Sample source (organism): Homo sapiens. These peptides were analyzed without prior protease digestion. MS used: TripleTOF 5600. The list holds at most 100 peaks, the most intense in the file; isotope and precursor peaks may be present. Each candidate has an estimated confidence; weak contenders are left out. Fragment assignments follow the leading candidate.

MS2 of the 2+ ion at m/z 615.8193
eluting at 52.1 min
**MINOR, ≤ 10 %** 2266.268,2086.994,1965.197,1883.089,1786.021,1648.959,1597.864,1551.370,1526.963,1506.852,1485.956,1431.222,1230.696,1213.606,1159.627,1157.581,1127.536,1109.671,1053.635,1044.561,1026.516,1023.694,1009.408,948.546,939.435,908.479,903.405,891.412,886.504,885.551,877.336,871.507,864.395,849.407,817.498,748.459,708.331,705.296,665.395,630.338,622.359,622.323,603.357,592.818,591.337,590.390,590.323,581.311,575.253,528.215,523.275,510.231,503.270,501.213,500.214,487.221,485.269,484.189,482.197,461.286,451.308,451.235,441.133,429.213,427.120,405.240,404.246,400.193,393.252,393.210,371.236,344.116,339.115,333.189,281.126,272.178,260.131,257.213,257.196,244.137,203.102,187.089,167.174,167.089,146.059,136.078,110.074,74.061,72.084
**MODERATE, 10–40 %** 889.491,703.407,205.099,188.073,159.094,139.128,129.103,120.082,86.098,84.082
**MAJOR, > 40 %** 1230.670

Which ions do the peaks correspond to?
m/z 205.099: y1
m/z 333.189: y2
m/z 461.286: y3
m/z 590.323: y4
m/z 703.407: y5
m/z 889.491: y6
m/z 528.215: b4
m/z 1026.516: b8
m/z 500.214: a4
m/z 74.061: imm(T)
m/z 86.098: imm(L/I)
m/z 159.094: imm(W)

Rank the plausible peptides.
(pyro)-QETWLEKKW - very likely, 90%